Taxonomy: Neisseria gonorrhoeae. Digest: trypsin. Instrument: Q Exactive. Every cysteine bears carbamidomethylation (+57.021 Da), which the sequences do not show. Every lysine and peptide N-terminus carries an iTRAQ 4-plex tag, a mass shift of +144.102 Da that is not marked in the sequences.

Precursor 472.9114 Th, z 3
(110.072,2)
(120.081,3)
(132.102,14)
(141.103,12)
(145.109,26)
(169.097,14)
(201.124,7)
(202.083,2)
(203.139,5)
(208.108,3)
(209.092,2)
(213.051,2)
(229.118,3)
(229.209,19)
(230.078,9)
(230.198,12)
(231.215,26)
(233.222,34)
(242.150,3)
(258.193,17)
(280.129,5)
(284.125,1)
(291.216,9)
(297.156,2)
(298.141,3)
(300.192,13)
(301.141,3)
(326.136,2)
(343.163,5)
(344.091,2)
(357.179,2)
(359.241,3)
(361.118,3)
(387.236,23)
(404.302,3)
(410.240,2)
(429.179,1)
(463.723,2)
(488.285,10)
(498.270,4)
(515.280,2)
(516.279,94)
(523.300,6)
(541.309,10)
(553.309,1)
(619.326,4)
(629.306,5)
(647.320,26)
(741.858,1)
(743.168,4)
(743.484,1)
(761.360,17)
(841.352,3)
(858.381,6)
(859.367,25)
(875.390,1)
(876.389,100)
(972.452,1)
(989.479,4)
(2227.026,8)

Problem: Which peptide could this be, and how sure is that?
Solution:
1. IEEMNDLQPAL (prob. 0.99)

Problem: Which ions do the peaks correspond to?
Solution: 132.102: y1, 203.139: y2, 300.192: y3, 258.193: b1, 387.236: b2, 516.279: b3, 647.320: b4, 761.360: b5, 876.389: b6, 989.479: b7, 410.240: y4-H2O, 498.270: b3-H2O, 629.306: b4-H2O, 858.381: b6-H2O, 859.367: b6-NH3, 972.452: b7-NH3, 230.198: a1, 359.241: a2, 488.285: a3, 619.326: a4, 141.103: int PA-CO, 169.097: int PA, 201.124: int DL-CO, 202.083: int ND-CO, 229.118: int DL, 230.078: int ND, 242.150: int LQ, 297.156: int QPA, 343.163: int NDL, 357.179: int DLQ, 361.118: int MND, 145.109: whole tag